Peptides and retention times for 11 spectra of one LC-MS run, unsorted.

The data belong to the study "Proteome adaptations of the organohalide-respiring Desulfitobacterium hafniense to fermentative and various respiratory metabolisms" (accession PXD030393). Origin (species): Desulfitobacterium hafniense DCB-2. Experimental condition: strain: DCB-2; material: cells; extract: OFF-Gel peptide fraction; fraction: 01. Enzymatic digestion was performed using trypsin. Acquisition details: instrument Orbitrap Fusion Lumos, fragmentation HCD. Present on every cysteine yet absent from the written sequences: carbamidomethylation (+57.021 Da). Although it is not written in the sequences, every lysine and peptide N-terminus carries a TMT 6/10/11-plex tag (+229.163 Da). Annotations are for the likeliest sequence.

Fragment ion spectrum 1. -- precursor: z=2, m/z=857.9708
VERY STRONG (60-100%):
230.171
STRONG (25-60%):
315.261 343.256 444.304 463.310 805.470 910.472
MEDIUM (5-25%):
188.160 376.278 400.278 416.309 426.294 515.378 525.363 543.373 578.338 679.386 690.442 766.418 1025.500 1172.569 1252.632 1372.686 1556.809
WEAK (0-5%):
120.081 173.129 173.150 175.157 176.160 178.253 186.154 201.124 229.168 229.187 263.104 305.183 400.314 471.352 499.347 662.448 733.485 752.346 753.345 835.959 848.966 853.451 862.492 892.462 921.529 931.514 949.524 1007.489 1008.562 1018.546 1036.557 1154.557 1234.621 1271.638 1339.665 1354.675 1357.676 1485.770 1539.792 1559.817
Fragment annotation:
376.278	y1
463.310	y2
578.338	y3
679.386	y4
766.418	y5
853.451	y6
910.472	y7
1025.500	y8
1172.569	y9
1271.638	y10
1372.686	y11
343.256	b1
444.304	b2
543.373	b3
690.442	b4
805.470	b5
862.492	b6
949.524	b7
1036.557	b8
1252.632	b10
1339.665	b11
892.462	y7-H2O
1007.489	y8-H2O
1154.557	y9-H2O
1354.675	y11-H2O
426.294	b2-H2O
525.363	b3-H2O
931.514	b7-H2O
1018.546	b8-H2O
1234.621	b10-H2O
315.261	a1
416.309	a2
515.378	a3
662.448	a4
921.529	a7
1008.562	a8
848.966	precursor-H2O++
173.129	TV-CO internal
201.124	TV internal
263.104	FD internal
120.081	immonium F
230.171	whole tag
Best match: ITVFDGSSTDSK (prob. 99%)
Eluted at 84.6 min

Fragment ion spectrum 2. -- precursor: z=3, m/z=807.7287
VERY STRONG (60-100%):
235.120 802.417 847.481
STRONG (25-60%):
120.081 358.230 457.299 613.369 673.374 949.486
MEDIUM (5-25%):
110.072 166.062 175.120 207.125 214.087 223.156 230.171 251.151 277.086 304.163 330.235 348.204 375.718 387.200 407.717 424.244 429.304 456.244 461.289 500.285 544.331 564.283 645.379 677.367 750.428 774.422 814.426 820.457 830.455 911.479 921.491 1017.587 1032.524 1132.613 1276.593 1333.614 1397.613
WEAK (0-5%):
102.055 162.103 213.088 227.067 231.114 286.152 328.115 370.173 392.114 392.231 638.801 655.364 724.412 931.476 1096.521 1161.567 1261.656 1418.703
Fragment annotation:
175.120	y1
304.163	y2
564.283	y4
677.367	y5
814.426	y6
407.717	y6++
911.479	y7
456.244	y7++
358.230	b1
457.299	b2
544.331	b3
673.374	b4
802.417	b5
949.486	b6
1096.521	b7
1397.613	b10
286.152	y2-H2O
387.200	y3-CH4SO
500.285	y4-CH4SO
613.369	y5-CH4SO
750.428	y6-CH4SO
375.718	y6-CH4SO++
847.481	y7-CH4SO
424.244	y7-CH4SO++
1017.587	y9-CH4SO
1132.613	y10-CH4SO
1261.656	y11-CH4SO
655.364	b4-H2O
931.476	b6-H2O
1032.524	b7-CH4SO
1161.567	b8-CH4SO
1276.593	b9-CH4SO
1333.614	b10-CH4SO
330.235	a1
429.304	a2
645.379	a4
774.422	a5
921.491	a6
207.125	PH-CO internal
223.156	HI-CO internal
235.120	PH internal
251.151	HI internal
277.086	M(ox)E internal
348.204	IPH internal
392.114	M(ox)ED internal
461.289	IPHI internal
102.055	immonium E
110.072	immonium H
120.081	immonium F
230.171	whole tag
Best match: QVSEEFM(ox)EDGIPHIIM(ox)ER (prob. 99%)
Eluted at 88.0 min

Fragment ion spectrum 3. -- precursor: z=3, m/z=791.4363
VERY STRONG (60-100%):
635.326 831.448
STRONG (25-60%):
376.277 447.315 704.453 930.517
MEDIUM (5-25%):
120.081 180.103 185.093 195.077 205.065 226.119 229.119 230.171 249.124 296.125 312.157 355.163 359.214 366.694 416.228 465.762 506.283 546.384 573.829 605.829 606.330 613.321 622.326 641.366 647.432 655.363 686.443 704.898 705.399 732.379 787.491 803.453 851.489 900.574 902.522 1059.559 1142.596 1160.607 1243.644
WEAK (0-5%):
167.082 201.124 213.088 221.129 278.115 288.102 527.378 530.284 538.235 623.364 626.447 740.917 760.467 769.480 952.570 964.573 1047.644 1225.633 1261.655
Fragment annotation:
376.277	y1
447.315	y2
546.384	y3
647.432	y4
704.453	y5
851.489	y6
964.573	y7
359.214	b1
506.283	b2
635.326	b3
732.379	b4
831.448	b5
930.517	b6
1059.559	b7
1160.607	b8
1261.655	b9
686.443	y5-H2O
787.491	y6-CH4SO
900.574	y7-CH4SO
1047.644	y8-CH4SO
1142.596	b8-H2O
1243.644	b9-H2O
803.453	a5
902.522	a6
201.124	TV internal
205.065	M(ox)G internal
221.129	TF-CO internal
229.119	VE internal
249.124	TF internal
120.081	immonium F
230.171	whole tag
Best match: EFEPVVETTFLM(ox)GTVAK (prob. 99%)
Eluted at 111.5 min

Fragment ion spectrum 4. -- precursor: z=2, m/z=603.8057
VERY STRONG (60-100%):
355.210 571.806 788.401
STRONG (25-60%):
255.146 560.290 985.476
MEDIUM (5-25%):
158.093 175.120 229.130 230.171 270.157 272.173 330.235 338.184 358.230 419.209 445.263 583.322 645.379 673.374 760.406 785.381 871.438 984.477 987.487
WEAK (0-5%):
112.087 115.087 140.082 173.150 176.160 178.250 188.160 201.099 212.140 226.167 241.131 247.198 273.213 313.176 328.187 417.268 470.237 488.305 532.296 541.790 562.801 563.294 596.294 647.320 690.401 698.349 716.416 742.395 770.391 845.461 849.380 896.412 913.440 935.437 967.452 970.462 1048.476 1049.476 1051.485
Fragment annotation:
175.120	y1
272.173	y2
419.209	y3
647.320	y5
849.380	y7
358.230	b1
445.263	b2
560.290	b3
673.374	b4
788.401	b5
935.437	b6
158.093	y1-NH3
255.146	y2-NH3
355.210	y3-CH4SO
470.237	y4-CH4SO
583.322	y5-CH4SO
698.349	y6-CH4SO
785.381	y7-CH4SO
770.391	b5-H2O
871.438	b6-CH4SO
330.235	a1
417.268	a2
532.296	a3
645.379	a4
760.406	a5
571.806	precursor-CH4SO++
112.087	immonium R-NH3
230.171	whole tag
Best match: QSDIDM(ox)PR (prob. 99%)
Eluted at 48.2 min

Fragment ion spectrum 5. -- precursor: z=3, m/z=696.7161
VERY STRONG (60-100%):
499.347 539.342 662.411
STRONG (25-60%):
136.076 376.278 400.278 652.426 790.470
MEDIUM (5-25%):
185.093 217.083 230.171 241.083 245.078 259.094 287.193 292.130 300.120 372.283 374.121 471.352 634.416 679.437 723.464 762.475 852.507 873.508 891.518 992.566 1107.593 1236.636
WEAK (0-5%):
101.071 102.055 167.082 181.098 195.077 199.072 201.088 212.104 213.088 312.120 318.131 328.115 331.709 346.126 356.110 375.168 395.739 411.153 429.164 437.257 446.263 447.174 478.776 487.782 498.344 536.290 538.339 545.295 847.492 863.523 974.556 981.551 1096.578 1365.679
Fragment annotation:
376.278	y1
539.342	y2
652.426	y3
723.464	y4
852.507	y5
981.551	y6
1096.578	y7
287.193	b1
400.278	b2
499.347	b3
662.411	b4
790.470	b5
891.518	b6
992.566	b7
1107.593	b8
1236.636	b9
1365.679	b10
634.416	y3-H2O
873.508	b6-H2O
974.556	b7-H2O
372.283	a2
471.352	a3
762.475	a5
863.523	a6
199.072	TD-H2O internal
201.088	EA internal
217.083	TD internal
241.083	EE-H2O internal
245.078	DE internal
259.094	EE internal
292.130	YQ internal
300.120	TTD-H2O internal
318.131	TTD internal
328.115	TDE-H2O internal
346.126	TDE internal
356.110	DEE-H2O internal
374.121	DEE internal
447.174	TTDE internal
101.071	immonium Q
102.055	immonium E
136.076	immonium Y
230.171	whole tag
Best match: GLVYQTTDEEALYK (prob. 99%)
Eluted at 89.5 min

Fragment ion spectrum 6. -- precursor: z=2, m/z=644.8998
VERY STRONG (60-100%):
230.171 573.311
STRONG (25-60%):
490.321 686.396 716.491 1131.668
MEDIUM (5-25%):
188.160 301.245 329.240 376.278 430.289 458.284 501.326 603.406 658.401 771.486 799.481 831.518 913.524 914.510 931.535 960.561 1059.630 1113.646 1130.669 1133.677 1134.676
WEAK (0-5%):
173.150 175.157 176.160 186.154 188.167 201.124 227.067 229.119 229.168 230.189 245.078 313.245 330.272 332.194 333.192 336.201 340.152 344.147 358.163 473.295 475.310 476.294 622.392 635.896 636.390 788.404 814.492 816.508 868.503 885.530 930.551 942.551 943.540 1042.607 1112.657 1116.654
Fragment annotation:
376.278	y1
490.321	y2
603.406	y3
716.491	y4
831.518	y5
960.561	y6
329.240	b1
458.284	b2
573.311	b3
686.396	b4
799.481	b5
913.524	b6
473.295	y2-NH3
814.492	y5-NH3
942.551	y6-H2O
943.540	y6-NH3
301.245	a1
430.289	a2
658.401	a4
771.486	a5
885.530	a6
635.896	precursor-H2O++
636.390	precursor-NH3++
201.124	DL-CO internal
227.067	ED-H2O internal
229.119	DL internal
245.078	ED internal
340.152	EDL-H2O internal
358.163	EDL internal
230.171	whole tag
Best match: VEDLLNK (prob. 99%)
Eluted at 89.4 min

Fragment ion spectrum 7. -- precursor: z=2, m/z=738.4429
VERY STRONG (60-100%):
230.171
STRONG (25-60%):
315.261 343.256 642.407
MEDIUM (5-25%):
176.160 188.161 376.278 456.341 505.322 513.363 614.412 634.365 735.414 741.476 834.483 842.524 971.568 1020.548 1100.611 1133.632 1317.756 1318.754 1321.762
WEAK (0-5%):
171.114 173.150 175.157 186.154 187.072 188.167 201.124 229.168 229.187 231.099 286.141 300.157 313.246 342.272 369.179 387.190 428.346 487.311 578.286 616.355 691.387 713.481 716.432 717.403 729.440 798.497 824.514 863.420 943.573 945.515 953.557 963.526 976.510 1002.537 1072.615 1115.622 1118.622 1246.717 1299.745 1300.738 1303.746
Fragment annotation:
376.278	y1
505.322	y2
634.365	y3
735.414	y4
834.483	y5
963.526	y6
1020.548	y7
1133.632	y8
343.256	b1
456.341	b2
513.363	b3
642.407	b4
741.476	b5
842.524	b6
971.568	b7
1100.611	b8
487.311	y2-H2O
616.355	y3-H2O
717.403	y4-H2O
945.515	y6-H2O
1002.537	y7-H2O
1115.622	y8-H2O
824.514	b6-H2O
953.557	b7-H2O
315.261	a1
428.346	a2
614.412	a4
713.481	a5
943.573	a7
1072.615	a8
729.440	precursor-H2O++
171.114	IG internal
187.072	GE internal
201.124	VT internal
231.099	TE internal
286.141	GEV internal
300.157	IGE internal
387.190	GEVT internal
230.171	whole tag
Best match: IIGEVTEEK (prob. 99%)
Eluted at 83.3 min

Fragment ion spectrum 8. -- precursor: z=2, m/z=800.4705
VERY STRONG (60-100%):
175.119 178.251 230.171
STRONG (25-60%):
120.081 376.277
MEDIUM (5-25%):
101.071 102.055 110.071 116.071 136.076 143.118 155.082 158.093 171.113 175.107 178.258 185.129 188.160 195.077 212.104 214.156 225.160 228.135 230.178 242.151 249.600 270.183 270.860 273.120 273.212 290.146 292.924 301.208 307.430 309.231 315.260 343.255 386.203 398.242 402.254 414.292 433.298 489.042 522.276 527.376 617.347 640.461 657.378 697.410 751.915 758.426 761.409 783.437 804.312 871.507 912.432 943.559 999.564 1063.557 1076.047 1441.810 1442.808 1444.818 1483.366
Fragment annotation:
175.119	y1
943.559	y8
301.208	b1
414.292	b2
657.378	b4
758.426	b5
871.507	b6
999.564	b7
158.093	y1-NH3
273.212	a1
101.071	immonium Q
102.055	immonium E
230.171	whole tag
Best match: ALQDTIQIIAER (prob. 99%)
Eluted at 102.5 min

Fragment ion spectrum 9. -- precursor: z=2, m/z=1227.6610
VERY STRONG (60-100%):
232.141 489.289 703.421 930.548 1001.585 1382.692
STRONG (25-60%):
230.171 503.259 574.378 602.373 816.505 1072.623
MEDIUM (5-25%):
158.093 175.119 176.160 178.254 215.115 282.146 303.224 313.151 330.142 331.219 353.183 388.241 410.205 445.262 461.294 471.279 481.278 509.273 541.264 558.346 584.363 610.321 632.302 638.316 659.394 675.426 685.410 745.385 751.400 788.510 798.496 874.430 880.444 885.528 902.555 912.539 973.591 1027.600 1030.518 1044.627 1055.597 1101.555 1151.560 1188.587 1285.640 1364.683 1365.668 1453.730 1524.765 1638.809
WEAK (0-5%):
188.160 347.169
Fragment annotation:
175.119	y1
232.141	y2
347.169	y3
503.259	y5
632.302	y6
745.385	y7
874.430	y8
1030.518	y10
1101.555	y11
1188.587	y12
1285.640	y13
1382.692	y14
1453.730	y15
1524.765	y16
1638.809	y17
331.219	b1
388.241	b2
489.289	b3
602.373	b4
703.421	b5
816.505	b6
930.548	b7
1001.585	b8
1072.623	b9
158.093	y1-NH3
215.115	y2-NH3
330.142	y3-NH3
1364.683	y14-H2O
1365.668	y14-NH3
471.279	b3-H2O
584.363	b4-H2O
685.410	b5-H2O
798.496	b6-H2O
912.539	b7-H2O
1055.597	b9-NH3
303.224	a1
461.294	a3
574.378	a4
675.426	a5
788.510	a6
902.555	a7
973.591	a8
1044.627	a9
282.146	PPS internal
313.151	PSAG internal
353.183	APPS internal
410.205	PPSAG internal
509.273	PPSAGV internal
541.264	PSAGVE internal
230.171	whole tag
Best match: TGTITLNAAPPSAGVEIEGVDGR (prob. 99%)
Eluted at 93.3 min

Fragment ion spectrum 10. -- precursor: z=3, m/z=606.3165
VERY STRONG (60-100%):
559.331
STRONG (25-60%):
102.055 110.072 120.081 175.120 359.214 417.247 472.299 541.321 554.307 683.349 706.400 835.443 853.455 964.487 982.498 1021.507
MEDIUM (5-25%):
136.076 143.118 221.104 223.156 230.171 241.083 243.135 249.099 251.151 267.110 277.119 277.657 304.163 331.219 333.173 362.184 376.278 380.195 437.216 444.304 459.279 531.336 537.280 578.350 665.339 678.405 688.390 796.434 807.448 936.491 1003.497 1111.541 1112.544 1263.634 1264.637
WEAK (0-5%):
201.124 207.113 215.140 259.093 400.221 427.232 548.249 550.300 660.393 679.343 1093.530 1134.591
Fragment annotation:
175.120	y1
304.163	y2
417.247	y3
554.307	y4
277.657	y4++
683.349	y5
796.434	y6
853.455	y7
427.232	y7++
982.498	y8
1111.541	y9
359.214	b1
472.299	b2
559.331	b3
706.400	b4
835.443	b5
964.487	b6
1021.507	b7
1134.591	b8
1263.634	b9
400.221	y3-NH3
537.280	y4-NH3
665.339	y5-H2O
333.173	y5-H2O++
1093.530	y9-H2O
541.321	b3-H2O
688.390	b4-H2O
1003.497	b7-H2O
331.219	a1
444.304	a2
531.336	a3
678.405	a4
807.448	a5
936.491	a6
201.124	LS internal
215.140	IE-CO internal
223.156	HL-CO internal
241.083	EE-H2O internal
243.135	IE internal
249.099	EH-H2O internal
251.151	HL internal
259.093	EE internal
267.110	EH internal
277.119	FE internal
362.184	IEH-H2O internal
380.195	IEH internal
437.216	GIEH internal
102.055	immonium E
110.072	immonium H
120.081	immonium F
230.171	whole tag
1112.544	y9 isotope
1264.637	b9 isotope
Best match: ELSFEEGIEHLER (prob. 99%)
Eluted at 89.8 min

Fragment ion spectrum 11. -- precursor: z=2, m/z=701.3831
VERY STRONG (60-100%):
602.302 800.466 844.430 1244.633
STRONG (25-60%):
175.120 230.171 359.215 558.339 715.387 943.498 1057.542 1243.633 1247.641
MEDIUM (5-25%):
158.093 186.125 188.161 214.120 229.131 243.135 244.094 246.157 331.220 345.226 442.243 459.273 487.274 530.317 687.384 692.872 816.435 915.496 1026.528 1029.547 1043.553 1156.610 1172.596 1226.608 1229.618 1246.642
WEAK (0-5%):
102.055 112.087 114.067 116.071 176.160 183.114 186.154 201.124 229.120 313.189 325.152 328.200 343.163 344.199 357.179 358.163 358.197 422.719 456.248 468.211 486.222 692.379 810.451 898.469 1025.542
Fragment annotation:
175.120	y1
246.157	y2
345.226	y3
459.273	y4
558.339	y5
687.384	y6
800.466	y7
915.496	y8
1043.553	y9
359.215	b1
487.274	b2
602.302	b3
715.387	b4
844.430	b5
943.498	b6
1057.542	b7
1156.610	b8
158.093	y1-NH3
229.131	y2-NH3
328.200	y3-NH3
442.243	y4-NH3
898.469	y8-NH3
1025.542	y9-H2O
1026.528	y9-NH3
331.220	a1
816.435	a5
1029.547	a7
692.379	precursor-H2O++
692.872	precursor-NH3++
186.125	VN-CO internal
201.124	DI-CO internal
214.120	VN internal
229.120	DI internal
243.135	IE internal
244.094	QD internal
313.189	VNV internal
325.152	EVN-H2O internal
343.163	EVN internal
357.179	QDI internal
358.163	DIE internal
456.248	IEVN internal
486.222	QDIE internal
102.055	immonium E
112.087	immonium R-NH3
230.171	whole tag
Best match: EQDIEVNVAR (prob. 99%)
Eluted at 67.8 min